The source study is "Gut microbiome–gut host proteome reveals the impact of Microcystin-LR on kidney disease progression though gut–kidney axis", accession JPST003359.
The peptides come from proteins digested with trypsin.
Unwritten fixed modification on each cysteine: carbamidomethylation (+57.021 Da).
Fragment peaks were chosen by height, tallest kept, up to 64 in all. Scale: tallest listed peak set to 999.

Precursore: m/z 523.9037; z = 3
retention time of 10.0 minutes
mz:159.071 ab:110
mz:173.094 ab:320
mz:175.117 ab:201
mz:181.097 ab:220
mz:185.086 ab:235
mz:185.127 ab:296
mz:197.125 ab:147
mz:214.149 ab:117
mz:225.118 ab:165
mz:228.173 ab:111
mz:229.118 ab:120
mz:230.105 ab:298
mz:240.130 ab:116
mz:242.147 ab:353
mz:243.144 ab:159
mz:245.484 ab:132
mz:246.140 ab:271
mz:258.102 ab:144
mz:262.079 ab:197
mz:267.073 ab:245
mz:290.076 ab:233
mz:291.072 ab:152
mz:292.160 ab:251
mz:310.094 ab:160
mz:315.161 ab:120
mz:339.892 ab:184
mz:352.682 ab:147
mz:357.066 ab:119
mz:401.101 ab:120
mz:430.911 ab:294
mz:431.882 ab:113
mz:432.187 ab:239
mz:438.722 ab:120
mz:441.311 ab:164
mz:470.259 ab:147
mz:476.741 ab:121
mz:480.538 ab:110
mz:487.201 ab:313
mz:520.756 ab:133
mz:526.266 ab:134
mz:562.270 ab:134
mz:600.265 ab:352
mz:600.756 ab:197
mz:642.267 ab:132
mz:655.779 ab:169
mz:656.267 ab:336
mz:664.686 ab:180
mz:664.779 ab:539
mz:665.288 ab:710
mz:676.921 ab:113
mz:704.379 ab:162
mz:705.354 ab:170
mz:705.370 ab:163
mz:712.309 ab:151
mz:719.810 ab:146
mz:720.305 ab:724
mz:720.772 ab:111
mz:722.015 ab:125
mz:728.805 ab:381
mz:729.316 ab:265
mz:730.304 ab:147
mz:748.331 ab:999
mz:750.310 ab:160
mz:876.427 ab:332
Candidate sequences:
#1 LQECYKGEQCVR (prob. 99%)
Monoisotopic mass: 1568.7075 Da | Mass error: -11.6 ppm | Backbone bonds with an ion: 7 of 11 | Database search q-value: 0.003 | Neutral mass: 1568.689 Da
Identified fragments:
mz:159.071 ab:110 <?>
mz:173.094 ab:320 <?>
mz:175.117 ab:201 <y(1)>
mz:181.097 ab:220 <?>
mz:185.086 ab:235 <?>
mz:185.127 ab:296 <?>
mz:197.125 ab:147 <?>
mz:214.149 ab:117 <a(2)>
mz:225.118 ab:165 <b(2)-NH3>
mz:228.173 ab:111 <?>
mz:229.118 ab:120 <?>
mz:230.105 ab:298 <?>
mz:240.130 ab:116 <?>
mz:242.147 ab:353 <b(2)>
mz:243.144 ab:159 <?>
mz:245.484 ab:132 <?>
mz:246.140 ab:271 <?>
mz:258.102 ab:144 <?>
mz:262.079 ab:197 <?>
mz:267.073 ab:245 <?>
mz:290.076 ab:233 <?>
mz:291.072 ab:152 <?>
mz:292.160 ab:251 <?>
mz:310.094 ab:160 <?>
mz:315.161 ab:120 <int KGE>
mz:339.892 ab:184 <?>
mz:352.682 ab:147 <?>
mz:357.066 ab:119 <?>
mz:401.101 ab:120 <?>
mz:430.911 ab:294 <?>
mz:431.882 ab:113 <?>
mz:432.187 ab:239 <?>
mz:438.722 ab:120 <y(7)²⁺>
mz:441.311 ab:164 <?>
mz:470.259 ab:147 <?>
mz:476.741 ab:121 <?>
mz:480.538 ab:110 <?>
mz:487.201 ab:313 <?>
mz:520.756 ab:133 <?>
mz:526.266 ab:134 <?>
mz:562.270 ab:134 <y(4)>
mz:600.265 ab:352 <y(9)²⁺>
mz:600.756 ab:197 <y(9)²⁺ isotope>
mz:642.267 ab:132 <?>
mz:655.779 ab:169 <y(10)-H2O²⁺>
mz:656.267 ab:336 <y(10)-NH3²⁺>
mz:664.686 ab:180 <?>
mz:664.779 ab:539 <y(10)²⁺>
mz:665.288 ab:710 <y(10)²⁺ isotope>
mz:676.921 ab:113 <?>
mz:704.379 ab:162 <?>
mz:705.354 ab:170 <?>
mz:705.370 ab:163 <?>
mz:712.309 ab:151 <?>
mz:719.810 ab:146 <y(11)-H2O²⁺>
mz:720.305 ab:724 <y(11)-NH3²⁺>
mz:720.772 ab:111 <?>
mz:722.015 ab:125 <?>
mz:728.805 ab:381 <y(11)²⁺>
mz:729.316 ab:265 <y(11)²⁺ isotope>
mz:730.304 ab:147 <?>
mz:748.331 ab:999 <y(6)>
mz:750.310 ab:160 <?>
mz:876.427 ab:332 <y(7)>